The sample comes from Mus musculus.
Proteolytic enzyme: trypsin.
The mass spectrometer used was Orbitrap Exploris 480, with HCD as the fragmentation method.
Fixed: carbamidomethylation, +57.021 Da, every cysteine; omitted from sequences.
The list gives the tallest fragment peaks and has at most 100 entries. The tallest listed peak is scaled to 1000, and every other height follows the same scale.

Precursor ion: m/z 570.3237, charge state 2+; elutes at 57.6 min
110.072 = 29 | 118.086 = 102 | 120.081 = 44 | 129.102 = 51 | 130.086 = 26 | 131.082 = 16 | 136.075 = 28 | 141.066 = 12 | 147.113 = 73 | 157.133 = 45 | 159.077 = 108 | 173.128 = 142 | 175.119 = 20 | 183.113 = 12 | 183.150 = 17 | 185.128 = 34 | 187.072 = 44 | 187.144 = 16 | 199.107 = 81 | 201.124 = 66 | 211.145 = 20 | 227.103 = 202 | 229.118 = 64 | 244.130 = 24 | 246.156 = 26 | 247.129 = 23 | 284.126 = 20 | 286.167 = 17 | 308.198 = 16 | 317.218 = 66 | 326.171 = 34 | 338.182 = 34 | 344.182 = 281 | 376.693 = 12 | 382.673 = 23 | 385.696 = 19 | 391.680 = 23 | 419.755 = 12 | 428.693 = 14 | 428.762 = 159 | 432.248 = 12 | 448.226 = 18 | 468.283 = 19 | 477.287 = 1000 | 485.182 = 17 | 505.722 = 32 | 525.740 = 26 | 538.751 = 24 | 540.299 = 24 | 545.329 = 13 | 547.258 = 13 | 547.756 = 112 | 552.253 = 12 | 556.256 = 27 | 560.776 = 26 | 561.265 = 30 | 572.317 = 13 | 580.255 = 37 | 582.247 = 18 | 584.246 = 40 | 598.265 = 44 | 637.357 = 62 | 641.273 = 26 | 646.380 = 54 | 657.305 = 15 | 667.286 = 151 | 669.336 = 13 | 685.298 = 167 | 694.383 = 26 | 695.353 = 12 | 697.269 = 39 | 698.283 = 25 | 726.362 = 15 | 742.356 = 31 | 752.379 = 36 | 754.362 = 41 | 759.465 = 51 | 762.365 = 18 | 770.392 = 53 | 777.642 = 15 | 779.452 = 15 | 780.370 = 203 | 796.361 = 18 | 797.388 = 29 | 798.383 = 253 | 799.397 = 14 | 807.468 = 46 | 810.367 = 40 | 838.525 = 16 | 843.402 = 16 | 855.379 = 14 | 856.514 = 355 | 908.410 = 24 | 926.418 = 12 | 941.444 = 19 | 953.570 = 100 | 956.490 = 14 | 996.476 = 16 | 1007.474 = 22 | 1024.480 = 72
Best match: DAPPLTLDGIK
How sure: fairly confident, 90%
Molecular formula: C51H86N12O17; Monoisotopic mass: 1138.6234 Da; Precursor mass error: +8.3 ppm; Explained intensity: 39%; Bond coverage: 8 of 10; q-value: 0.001; Protein match: Acyl carrier protein, mitochondrial (Ndufab1, Q9CR21); Organism: Mus musculus; Cleavage: one end was not made by the enzyme; Residues whose order the peaks leave open: D1-A2, G9-I10
Interpreted peaks: 477.29 y9^2+ | 856.51 y8 | 428.76 y8^2+ | 159.08 a2 | 953.57 y9 | 147.11 y1 | 317.22 y3 | 637.36 int(PPLTLD) | 646.38 y6 | 129.10 y1-H2O | 759.47 y7 | 187.07 b2 | 130.09 y1-NH3 | 284.13 b3 | 468.28 y9-H2O^2+ | 308.20 int(PPL) | 545.33 y5 | 419.76 y8-H2O^2+ | 432.25 y4